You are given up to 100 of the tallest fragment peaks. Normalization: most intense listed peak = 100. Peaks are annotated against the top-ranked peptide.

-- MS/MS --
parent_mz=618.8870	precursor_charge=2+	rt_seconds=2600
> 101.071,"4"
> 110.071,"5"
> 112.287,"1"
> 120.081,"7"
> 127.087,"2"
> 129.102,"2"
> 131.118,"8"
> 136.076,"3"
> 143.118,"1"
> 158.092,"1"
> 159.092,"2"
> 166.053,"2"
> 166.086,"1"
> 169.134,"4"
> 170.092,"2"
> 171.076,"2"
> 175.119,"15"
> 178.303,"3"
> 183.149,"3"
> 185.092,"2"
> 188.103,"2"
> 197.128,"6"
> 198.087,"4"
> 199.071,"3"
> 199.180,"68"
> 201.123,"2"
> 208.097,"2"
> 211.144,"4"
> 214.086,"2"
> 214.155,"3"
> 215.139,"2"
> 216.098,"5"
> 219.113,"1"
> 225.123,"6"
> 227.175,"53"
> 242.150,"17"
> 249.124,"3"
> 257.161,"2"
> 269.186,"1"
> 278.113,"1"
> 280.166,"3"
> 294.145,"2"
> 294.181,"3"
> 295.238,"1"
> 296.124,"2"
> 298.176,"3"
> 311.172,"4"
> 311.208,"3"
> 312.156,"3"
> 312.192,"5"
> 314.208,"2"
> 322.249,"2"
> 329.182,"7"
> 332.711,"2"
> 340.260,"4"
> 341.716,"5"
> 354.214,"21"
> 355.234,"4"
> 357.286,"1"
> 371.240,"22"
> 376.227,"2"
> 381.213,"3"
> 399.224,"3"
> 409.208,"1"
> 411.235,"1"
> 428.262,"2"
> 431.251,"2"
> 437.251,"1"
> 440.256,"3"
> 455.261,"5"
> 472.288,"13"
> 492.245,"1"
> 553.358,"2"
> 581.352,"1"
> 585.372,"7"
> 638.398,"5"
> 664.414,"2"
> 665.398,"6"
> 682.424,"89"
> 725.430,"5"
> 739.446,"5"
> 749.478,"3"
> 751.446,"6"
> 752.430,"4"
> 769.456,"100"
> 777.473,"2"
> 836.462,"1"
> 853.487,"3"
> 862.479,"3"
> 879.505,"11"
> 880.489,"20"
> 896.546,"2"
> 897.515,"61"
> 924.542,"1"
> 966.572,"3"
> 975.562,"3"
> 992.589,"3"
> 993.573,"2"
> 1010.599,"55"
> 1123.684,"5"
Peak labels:
y1 175.119
y3 371.240
y4 472.288
y5 585.372
y6 682.424
y6 2+ 341.716
y7 769.456
y8 897.515
y9 1010.599
y10 1123.684
b2 227.175
b3 340.260
y1-NH3 158.092
y2-NH3 257.161
y3-NH3 354.214
y4-NH3 455.261
y6-H2O 664.414
y6-NH3 665.398
y6-H2O 2+ 332.711
y7-H2O 751.446
y7-NH3 752.430
y7-H2O 2+ 376.227
y8-H2O 879.505
y8-NH3 880.489
y8-H2O 2+ 440.256
y9-H2O 992.589
y9-NH3 993.573
b3-H2O 322.249
a2 199.180
int. PV-CO 169.134
int. PL-CO 183.149
int. SP 185.092
int. QS-CO 188.103
int. PV 197.128
int. QS-H2O 198.087
int. PL 211.144
int. LQ-CO 214.155
int. LT 215.139
int. QS 216.098
int. LQ 242.150
int. SPL-H2O 280.166
int. PLT-H2O 294.181
int. SPL 298.176
int. LQS-H2O 311.172
int. PLT 312.192
int. LQS 329.182
int. LLQ 355.234
int. SPLT 399.224
Q immonium 101.071
Sequences that fit:
* LLLQSPLTPVR	99%
PTMs: none; Calculated mass: 1235.7602 Da; Mass error: -0.6 ppm; Share of listed intensity explained: 84%; Bond coverage: 9 of 10; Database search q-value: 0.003; Neutral mass: 1235.759 Da; Residues whose order the peaks leave open: P9-V10

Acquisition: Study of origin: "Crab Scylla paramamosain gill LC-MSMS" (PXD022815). The sample comes from Scylla paramamosain. Proteins were digested with trypsin. Which instrument and fragmentation? Orbitrap Fusion Lumos and HCD.